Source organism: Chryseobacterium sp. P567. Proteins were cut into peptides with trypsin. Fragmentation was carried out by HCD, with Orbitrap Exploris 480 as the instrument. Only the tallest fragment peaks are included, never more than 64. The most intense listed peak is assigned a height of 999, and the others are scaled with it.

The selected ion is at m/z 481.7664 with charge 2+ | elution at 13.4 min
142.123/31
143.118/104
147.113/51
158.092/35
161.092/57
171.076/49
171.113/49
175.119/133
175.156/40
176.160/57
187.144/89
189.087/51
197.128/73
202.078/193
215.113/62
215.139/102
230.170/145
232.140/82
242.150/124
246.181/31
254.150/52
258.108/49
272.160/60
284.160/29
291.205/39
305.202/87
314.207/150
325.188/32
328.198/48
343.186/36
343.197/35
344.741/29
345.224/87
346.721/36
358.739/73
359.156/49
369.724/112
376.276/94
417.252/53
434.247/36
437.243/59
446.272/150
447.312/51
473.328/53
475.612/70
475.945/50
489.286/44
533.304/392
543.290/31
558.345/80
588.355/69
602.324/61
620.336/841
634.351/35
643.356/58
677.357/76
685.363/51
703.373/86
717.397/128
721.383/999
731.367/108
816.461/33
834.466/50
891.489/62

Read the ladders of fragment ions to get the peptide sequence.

The precursor sits at m/z 481.7664 with charge 2+, so the neutral mass is 961.518 Da.

Beginning at water plus a proton (19.018), read the y ions from the C-terminus:
y1 175.119: +156.101 = R
y2 232.140: +57.021 = G
y3 345.224: +113.084 = L/I
y4 446.272: +101.048 = T
y5 533.304: +87.032 = S
y6 620.336: +87.032 = S
y7 721.383: +101.047 = T
y8 834.466: +113.083 = L/I
y9 891.489: +57.023 = G
Going from the last y ion to the whole peptide (MH+): 71.04 = A

The b series is read from the N-terminus and starts from a proton (1.007):
b ion 242.150: +241.143 = perhaps L/I + Q (order unknown)
b ion 343.197: +101.047 = T

Spectrum assigned to AGLTSSTIGR (calc. 961.519 Da). Telling L from I takes more than these masses.

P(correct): 0.99
Ion assignments: int GL-CO = 143.12; y1-NH3 = 158.09; int TS-CO = 161.09; int TS-H2O = 171.08; int GL = 171.11; y1 = 175.12; int LT-CO = 187.14; int TS = 189.09; int LT-H2O = 197.13; y2-NH3 = 215.11; int LT = 215.14; y2 = 232.14; b3 = 242.15; int GLT-H2O = 254.15; int GLT = 272.16; b4-H2O = 325.19; y3-NH3 = 328.20; b4 = 343.20; y3 = 345.22; y9-H2O^2 = 437.24; y4 = 446.27; y5 = 533.30; y6-H2O = 602.32; y6 = 620.34; y7-H2O = 703.37; y7 = 721.38; y8-H2O = 816.46; y8 = 834.47; y9 = 891.49